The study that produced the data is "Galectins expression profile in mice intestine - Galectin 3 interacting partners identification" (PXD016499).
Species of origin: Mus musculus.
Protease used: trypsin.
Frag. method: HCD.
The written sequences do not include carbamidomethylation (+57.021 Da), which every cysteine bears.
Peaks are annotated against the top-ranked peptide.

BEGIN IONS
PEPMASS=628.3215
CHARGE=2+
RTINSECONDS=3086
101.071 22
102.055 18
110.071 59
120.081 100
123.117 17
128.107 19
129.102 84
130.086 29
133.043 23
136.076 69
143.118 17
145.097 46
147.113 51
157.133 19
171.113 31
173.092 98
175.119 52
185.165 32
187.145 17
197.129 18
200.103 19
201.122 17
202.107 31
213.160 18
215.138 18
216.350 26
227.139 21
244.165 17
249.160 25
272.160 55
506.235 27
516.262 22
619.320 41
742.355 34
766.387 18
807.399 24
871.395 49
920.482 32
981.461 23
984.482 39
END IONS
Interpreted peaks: 175.119 is y1 +R, 742.355 is y6, 871.395 is y7 +E, 984.482 is y8 +L, 173.092 is b2 +TA, 272.160 is b3 +V, 807.399 is y7-CH4SO, 920.482 is y8-CH4SO, 145.097 is a2, 244.165 is a3, 619.320 is parent-H2O++, 102.055 is immonium E, 120.081 is immonium F
Proposed peptides:
1) TAVLETM(ox)TAFR (99%)
Calculated mass: 1254.6278 Da
Mass error: +0.5 ppm
Intensity explained: 44%
Taxon: Mus musculus
Precursor neutral mass: 1254.628 Da
Residues the ladder does not order: T1-A2, T6-F10